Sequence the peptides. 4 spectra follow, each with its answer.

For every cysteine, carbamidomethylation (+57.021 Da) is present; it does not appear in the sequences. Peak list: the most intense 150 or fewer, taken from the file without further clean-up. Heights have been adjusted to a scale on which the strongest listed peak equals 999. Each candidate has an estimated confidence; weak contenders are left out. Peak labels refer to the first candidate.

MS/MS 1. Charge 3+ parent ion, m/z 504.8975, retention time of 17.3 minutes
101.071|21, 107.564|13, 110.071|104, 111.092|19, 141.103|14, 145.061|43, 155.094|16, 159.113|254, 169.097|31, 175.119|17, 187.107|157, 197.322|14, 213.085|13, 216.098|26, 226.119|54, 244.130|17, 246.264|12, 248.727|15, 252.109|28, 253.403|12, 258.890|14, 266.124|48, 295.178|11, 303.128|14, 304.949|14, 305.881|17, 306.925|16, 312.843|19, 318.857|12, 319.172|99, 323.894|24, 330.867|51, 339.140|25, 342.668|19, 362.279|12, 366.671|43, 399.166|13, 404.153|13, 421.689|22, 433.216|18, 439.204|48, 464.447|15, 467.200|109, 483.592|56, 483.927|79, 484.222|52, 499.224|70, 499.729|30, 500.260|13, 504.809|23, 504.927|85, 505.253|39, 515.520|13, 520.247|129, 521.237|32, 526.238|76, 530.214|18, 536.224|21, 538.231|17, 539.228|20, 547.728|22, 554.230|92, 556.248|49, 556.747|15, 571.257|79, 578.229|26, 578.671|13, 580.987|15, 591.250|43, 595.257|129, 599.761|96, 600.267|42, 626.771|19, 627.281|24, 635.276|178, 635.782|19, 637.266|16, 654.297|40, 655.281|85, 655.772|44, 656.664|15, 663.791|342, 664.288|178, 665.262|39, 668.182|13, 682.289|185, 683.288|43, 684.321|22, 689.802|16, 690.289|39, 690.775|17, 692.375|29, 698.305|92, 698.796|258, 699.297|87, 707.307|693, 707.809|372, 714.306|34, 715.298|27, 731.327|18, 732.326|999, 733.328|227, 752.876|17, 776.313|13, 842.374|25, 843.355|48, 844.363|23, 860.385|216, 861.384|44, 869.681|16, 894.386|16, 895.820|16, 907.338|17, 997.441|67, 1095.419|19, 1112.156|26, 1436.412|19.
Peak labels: 175.119 y1; 319.172 y3; 433.216 y4; 520.247 y5; 635.276 y6; 732.326 y7; 366.671 y7(2+); 860.385 y8; 997.441 y9; 499.224 y9(2+); 556.248 y10(2+); 599.761 y11(2+); 663.791 y13(2+); 707.307 y14(2+); 187.107 b2; 244.130 b3; 715.298 y7-NH3; 842.374 y8-H2O; 843.355 y8-NH3; 421.689 y8-H2O(2+); 547.728 y10-NH3(2+); 591.250 y11-NH3(2+); 626.771 y12-NH3(2+); 655.281 y13-NH3(2+); 698.305 y14-H2O(2+); 698.796 y14-NH3(2+); 169.097 b2-H2O; 226.119 b3-H2O; 159.113 a2; 145.061 int(SG); 213.085 int(PN[+0.9840]); 216.098 int(SGA); 252.109 int(NH); 266.124 int(HQ); 303.128 int(SGAS); 339.140 int(SNH); 467.200 int(SNHQ); 101.071 imm Q; 110.071 imm H; 499.729 y9(2+) M+1; 556.747 y10(2+) M+1; 600.267 y11(2+) M+1; 664.288 y13(2+) M+1; 699.297 y14-NH3(2+) M+1; 707.809 y14(2+) M+1; 733.328 y7 M+1; 844.363 y8-NH3 M+1; 861.384 y8 M+1
Sequence: VSGASNHQPN[+0.9840]SNSGR
How sure: 98%
Chemical formula: C58H93N23O25
Source protein: Isoleucine--tRNA ligase, mitochondrial (IARS2, Q9NSE4)
Protein positions: 45-59
Protein's organism: Homo sapiens
Neutral mass: 1511.671 Da

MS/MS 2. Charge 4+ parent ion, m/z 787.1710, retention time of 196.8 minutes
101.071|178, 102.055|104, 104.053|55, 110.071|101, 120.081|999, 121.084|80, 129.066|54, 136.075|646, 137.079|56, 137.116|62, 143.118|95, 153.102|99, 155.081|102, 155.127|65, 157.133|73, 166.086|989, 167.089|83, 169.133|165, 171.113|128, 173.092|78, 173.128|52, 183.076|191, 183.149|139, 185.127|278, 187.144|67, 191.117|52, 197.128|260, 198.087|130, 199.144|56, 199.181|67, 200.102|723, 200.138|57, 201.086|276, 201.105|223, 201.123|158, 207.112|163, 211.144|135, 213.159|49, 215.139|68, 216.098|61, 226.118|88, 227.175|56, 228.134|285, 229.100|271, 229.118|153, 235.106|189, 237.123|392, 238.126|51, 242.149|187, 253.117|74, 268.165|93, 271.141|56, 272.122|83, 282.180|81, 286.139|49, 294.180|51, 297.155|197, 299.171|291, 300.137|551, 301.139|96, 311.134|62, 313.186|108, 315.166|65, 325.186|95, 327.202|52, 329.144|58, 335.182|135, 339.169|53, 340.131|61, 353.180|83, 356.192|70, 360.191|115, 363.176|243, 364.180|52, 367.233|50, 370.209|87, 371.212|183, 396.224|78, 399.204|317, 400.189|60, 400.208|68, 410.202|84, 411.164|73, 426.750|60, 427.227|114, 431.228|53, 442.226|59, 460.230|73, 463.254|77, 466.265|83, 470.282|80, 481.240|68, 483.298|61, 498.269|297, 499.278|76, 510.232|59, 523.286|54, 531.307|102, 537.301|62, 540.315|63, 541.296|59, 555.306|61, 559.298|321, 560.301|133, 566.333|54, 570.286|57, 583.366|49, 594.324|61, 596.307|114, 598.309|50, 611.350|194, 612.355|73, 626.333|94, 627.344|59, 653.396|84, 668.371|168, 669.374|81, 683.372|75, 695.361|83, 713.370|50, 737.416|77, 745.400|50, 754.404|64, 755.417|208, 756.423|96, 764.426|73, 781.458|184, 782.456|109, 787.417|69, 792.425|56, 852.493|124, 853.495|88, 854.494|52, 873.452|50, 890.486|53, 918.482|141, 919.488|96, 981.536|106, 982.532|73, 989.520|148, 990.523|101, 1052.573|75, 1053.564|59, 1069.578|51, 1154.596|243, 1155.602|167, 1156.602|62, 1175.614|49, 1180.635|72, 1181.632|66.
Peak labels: 166.086 y1; 237.123 y2; 400.189 y3; 596.307 y5; 792.425 y7; 1154.596 y11; 200.102 b2; 299.171 b3; 427.227 b4; 498.269 b5; 611.350 b6; 668.371 b7; 781.458 b8; 852.493 b9; 981.536 b10; 1052.573 b11; 1180.635 b12; 183.076 b2-NH3; 410.202 b4-NH3; 481.240 b5-NH3; 594.324 b6-NH3; 764.426 b8-NH3; 129.066 int(GA); 143.118 int(LG-CO); 155.081 int(PG); 157.133 int(AL-CO); 169.133 int(VP-CO); 171.113 int(LG); 173.092 int(AE-CO); 185.127 int(AL); 197.128 int(VP); 198.087 int(QS-H2O); 199.144 int(VV); 200.138 int(QV-CO); 201.086 int(AE); 201.105 int(PM-CO); 207.112 int(YA-CO); 216.098 int(QS); 226.118 int(QP); 228.134 int(QV); 229.100 int(PM); 235.106 int(YA); 242.149 int(ALG); 272.122 int(AEA); 294.180 int(PVP); 297.155 int(AQP); 300.137 int(PMA); 311.134 int(EAQ-H2O); 313.186 int(QAL); 315.166 int(VQS); 325.186 int(VPGA); 327.202 int(VVQ); 329.144 int(EAQ); 356.192 int(QVQ); 360.191 int(PVY); 363.176 int(PGAH); 370.209 int(QALG); 399.204 int(PMAV); 431.228 int(PVYA); 460.230 int(PGAHP); 559.298 int(PGAHPV); 626.333 int(PMAVVQ); 101.071 imm Q; 102.055 imm E; 104.053 imm M; 110.071 imm H; 120.081 imm F; 136.075 imm Y; 121.084 imm F M+1; 137.079 imm Y M+1; 167.089 y1 M+1; 238.126 y2 M+1; 301.139 int(PMA) M+1; 364.180 int(PGAH) M+1; 400.208 int(PMAV) M+1; 560.301 int(PGAHPV) M+1; 612.355 b6 M+1; 669.374 b7 M+1; 782.456 b8 M+1; 853.495 b9 M+1; 854.494 b9 M+2; 982.532 b10 M+1; 1155.602 y11 M+1; 1156.602 y11 M+2; 1181.632 b12 M+1
Sequence: AQVQALGLAEAQPMAVVQSVPGAHPVPVYAF
How sure: 99%
Chemical formula: C144H225N37O40S
Source protein: Protein PML (PML, P29590)
Protein positions: 427-457
Protein's organism: Homo sapiens
Neutral mass: 3144.655 Da

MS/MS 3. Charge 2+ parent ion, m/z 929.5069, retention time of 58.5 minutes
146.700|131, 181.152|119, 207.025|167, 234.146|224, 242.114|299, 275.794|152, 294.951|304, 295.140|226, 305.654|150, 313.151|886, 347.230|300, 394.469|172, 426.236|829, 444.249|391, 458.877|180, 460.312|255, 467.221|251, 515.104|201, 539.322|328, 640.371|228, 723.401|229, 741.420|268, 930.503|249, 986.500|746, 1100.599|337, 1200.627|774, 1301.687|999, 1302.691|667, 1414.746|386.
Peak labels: 234.146 y2; 347.230 y3; 460.312 y4; 986.500 y8; 1200.627 y10; 1301.687 y11; 1414.746 y12; 444.249 b5; 242.114 b3-H2O; 313.151 b4-H2O; 426.236 b5-H2O; 539.322 b6-H2O; 640.371 b7-H2O; 741.420 b8-H2O; 1302.691 y11 M+1
Sequence: SATALLTTIEEMHLLSK
How sure: 90%
Chemical formula: C81H140N20O27S
Source protein: Conserved oligomeric Golgi complex subunit 6 (COG6, Q9Y2V7)
Protein positions: 395-411
Protein's organism: Homo sapiens
Neutral mass: 1856.999 Da

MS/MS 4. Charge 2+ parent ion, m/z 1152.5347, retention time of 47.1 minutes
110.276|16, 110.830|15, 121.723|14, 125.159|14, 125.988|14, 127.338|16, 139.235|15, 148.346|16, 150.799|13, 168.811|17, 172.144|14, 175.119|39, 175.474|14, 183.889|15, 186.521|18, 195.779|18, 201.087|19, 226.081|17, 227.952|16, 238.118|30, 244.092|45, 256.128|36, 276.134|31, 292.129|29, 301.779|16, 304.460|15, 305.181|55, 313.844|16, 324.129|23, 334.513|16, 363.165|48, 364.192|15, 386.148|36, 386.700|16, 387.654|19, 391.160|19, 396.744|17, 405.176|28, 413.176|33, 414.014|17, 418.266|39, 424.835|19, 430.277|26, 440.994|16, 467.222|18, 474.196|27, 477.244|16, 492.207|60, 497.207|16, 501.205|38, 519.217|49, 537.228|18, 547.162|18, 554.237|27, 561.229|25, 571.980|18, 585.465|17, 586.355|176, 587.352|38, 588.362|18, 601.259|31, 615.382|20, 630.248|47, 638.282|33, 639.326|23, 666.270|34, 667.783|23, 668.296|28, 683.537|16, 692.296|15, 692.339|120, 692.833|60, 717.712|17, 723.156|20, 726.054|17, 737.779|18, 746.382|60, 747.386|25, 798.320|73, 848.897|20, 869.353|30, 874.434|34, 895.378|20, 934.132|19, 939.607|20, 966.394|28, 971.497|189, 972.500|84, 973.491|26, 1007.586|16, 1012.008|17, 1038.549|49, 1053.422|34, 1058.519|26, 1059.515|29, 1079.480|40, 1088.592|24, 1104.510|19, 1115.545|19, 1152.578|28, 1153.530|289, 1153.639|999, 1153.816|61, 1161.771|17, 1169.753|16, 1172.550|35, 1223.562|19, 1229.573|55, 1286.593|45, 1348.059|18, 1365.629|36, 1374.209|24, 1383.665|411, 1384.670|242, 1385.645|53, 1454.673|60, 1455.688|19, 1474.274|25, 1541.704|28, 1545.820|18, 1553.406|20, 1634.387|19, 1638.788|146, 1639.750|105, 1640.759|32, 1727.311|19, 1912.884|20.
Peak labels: 305.181 y3; 418.266 y4; 586.355 y6; 746.382 y7; 874.434 y9; 971.497 y10; 1058.519 y11; 1115.545 y12; 1172.550 y13; 1229.573 y14; 1286.593 y15; 1383.665 y16; 692.339 y16(2+); 1454.673 y17; 1541.704 y18; 1638.788 y19; 537.228 b6; 666.270 b7; 1365.629 y16-H2O; 244.092 b3-H2O; 391.160 b4-H2O; 519.217 b6-H2O; 201.087 int(AE); 238.118 int(PSA-H2O); 256.128 int(PSA); 276.134 int(FGA); 292.129 int(SFG); 363.165 int(SFGA); 386.148 int(PGAC); 405.176 int(FGAE); 413.176 int(PGGGGS); 467.222 int(PSAPGG); 554.237 int(PGACPA); 747.386 y7 M+1; 972.500 y10 M+1; 1059.515 y11 M+1; 1384.670 y16 M+1; 1455.688 y17 M+1
Sequence: SSSFGAEPSAPGGGGSPGACPALGTK
How sure: 99%
Chemical formula: C96H150N28O36S
Source protein: Reticulon-3 (RTN3, O95197)
Protein positions: 15-40
Protein's organism: Homo sapiens
Neutral mass: 2303.055 Da

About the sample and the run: Organism of origin: Homo sapiens. Fragmentation mode: HCD.